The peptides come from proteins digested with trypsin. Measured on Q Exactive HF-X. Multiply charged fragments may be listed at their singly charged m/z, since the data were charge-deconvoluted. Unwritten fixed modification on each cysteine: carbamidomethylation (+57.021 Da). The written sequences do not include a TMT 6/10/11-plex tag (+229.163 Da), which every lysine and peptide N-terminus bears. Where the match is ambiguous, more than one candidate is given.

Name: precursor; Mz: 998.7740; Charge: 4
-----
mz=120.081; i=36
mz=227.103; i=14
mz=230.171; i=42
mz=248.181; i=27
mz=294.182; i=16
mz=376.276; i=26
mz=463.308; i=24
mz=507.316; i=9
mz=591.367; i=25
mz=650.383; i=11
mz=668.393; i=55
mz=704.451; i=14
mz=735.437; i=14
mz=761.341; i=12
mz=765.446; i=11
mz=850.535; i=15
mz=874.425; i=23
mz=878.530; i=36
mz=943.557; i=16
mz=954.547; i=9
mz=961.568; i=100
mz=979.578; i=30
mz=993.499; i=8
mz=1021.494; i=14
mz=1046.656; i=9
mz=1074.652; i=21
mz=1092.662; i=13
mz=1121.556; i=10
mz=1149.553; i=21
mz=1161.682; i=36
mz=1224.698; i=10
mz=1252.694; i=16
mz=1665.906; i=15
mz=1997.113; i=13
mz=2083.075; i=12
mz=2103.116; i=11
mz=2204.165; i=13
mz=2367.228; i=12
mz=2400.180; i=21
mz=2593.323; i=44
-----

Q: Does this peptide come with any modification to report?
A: Negative.

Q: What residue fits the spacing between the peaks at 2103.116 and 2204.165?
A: A difference of 101.049 is observed; it matches threonine (T), residue mass 101.048.

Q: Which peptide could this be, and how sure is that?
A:
- ITHSPLTICFPEYTGANKYDEAASYIQSK - 99%

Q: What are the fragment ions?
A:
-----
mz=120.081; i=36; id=imm(F)
mz=227.103; i=14; id=internal PE
mz=230.171; i=42; id=tag ion
mz=248.181; i=27; id=unknown
mz=294.182; i=16; id=unknown
mz=376.276; i=26; id=y1+
mz=463.308; i=24; id=y2+
mz=507.316; i=9; id=unknown
mz=591.367; i=25; id=y3+
mz=650.383; i=11; id=b4-H2O+
mz=668.393; i=55; id=b4+
mz=704.451; i=14; id=y4+
mz=735.437; i=14; id=unknown
mz=761.341; i=12; id=unknown
mz=765.446; i=11; id=b5+
mz=850.535; i=15; id=a6+
mz=874.425; i=23; id=unknown
mz=878.530; i=36; id=b6+
mz=943.557; i=16; id=unknown
mz=954.547; i=9; id=y6+
mz=961.568; i=100; id=b7-H2O+
mz=979.578; i=30; id=b7+
mz=993.499; i=8; id=unknown
mz=1021.494; i=14; id=unknown
mz=1046.656; i=9; id=unknown
mz=1074.652; i=21; id=b8-H2O+
mz=1092.662; i=13; id=b8+
mz=1121.556; i=10; id=unknown
mz=1149.553; i=21; id=unknown
mz=1161.682; i=36; id=unknown
mz=1224.698; i=10; id=a9+
mz=1252.694; i=16; id=b9+
mz=1665.906; i=15; id=unknown
mz=1997.113; i=13; id=unknown
mz=2083.075; i=12; id=unknown
mz=2103.116; i=11; id=y15+
mz=2204.165; i=13; id=y16+
mz=2367.228; i=12; id=y17+
mz=2400.180; i=21; id=unknown
mz=2593.323; i=44; id=y19+
-----

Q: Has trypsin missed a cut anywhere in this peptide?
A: Cleavage did not occur after K18; the total is 1.

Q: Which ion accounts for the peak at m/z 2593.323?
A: The peak at m/z 2593.323 belongs to y19+, i.e. the last 19 residues (PEYTGANKYDEAASYIQSK), charge 1+.